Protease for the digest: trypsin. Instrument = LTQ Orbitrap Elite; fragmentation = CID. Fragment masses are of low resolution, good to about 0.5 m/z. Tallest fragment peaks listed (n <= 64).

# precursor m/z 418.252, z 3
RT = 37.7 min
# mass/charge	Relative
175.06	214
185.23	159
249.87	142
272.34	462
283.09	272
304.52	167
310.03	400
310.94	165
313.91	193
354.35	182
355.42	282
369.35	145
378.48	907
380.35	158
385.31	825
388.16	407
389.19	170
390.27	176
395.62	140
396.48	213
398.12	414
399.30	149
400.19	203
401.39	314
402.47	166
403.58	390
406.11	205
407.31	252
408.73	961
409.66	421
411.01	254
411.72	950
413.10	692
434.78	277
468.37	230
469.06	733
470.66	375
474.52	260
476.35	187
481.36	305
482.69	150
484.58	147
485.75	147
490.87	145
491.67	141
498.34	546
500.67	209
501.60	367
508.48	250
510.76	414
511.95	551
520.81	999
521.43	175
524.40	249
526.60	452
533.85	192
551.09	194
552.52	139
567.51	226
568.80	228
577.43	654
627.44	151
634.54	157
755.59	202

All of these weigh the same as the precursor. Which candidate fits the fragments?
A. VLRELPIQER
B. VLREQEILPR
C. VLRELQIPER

B, sequence VLREQEILPR. How many b and y ions match? 12 for A, 15 for B and 11 for C.

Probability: 99%
Fragment matches:
175.06,y1
272.34,y2
385.31,y3
627.44,y5
520.81,y8(2+)
577.43,y9(2+)
313.91,b5(2+)
434.78,b7(2+)
185.23,a2 or b3(2+)
249.87,b4(2+) or y4(2+)
378.48,y6(2+) or b6(2+)
498.34,y4 or b4
755.59,y6 or b6